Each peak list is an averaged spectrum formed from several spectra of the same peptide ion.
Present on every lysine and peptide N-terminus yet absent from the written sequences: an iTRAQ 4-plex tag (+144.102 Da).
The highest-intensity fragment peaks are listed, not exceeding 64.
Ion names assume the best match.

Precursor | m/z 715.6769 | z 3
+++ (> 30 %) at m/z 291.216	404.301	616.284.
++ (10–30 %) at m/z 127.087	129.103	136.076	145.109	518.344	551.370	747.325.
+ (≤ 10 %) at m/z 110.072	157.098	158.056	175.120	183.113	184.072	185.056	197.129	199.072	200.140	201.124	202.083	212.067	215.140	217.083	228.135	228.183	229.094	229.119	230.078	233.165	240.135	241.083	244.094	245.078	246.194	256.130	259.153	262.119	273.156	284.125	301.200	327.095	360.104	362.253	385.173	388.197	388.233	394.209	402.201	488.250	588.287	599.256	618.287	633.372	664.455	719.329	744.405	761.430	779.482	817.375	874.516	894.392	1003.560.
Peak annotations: intact tag (145.109), int(DL-CO) (201.124), int(ND-CO) (202.083), int(DE-CO) (217.083), int(NN) (229.094), int(DL) (229.119), int(ND) (230.078), int(EN) (244.094), int(DE) (245.078), b1 (259.153), int(FN) (262.119), y1 (291.216), int(DED) (360.104), b2 (388.197), y2 (404.301), y3 (551.370), a4 (588.287), b4-NH3 (599.256), b4 (616.284), y4 (664.455), a5 (719.329), b5 (747.325), y5 (779.482), b6 (894.392)
Interpretation: NENNMFNNDEDLFLK (high, 99%)
Modified residues: only the fixed ones
Monoisotopic mass: 2144.0088 Da
Share of listed intensity explained: 63%
Cleavages seen: 10 of 14
Order not shown by the fragments: N7-E10

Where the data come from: The biological material was derived from Plasmodium falciparum. MS/MS fragmentation: HCD.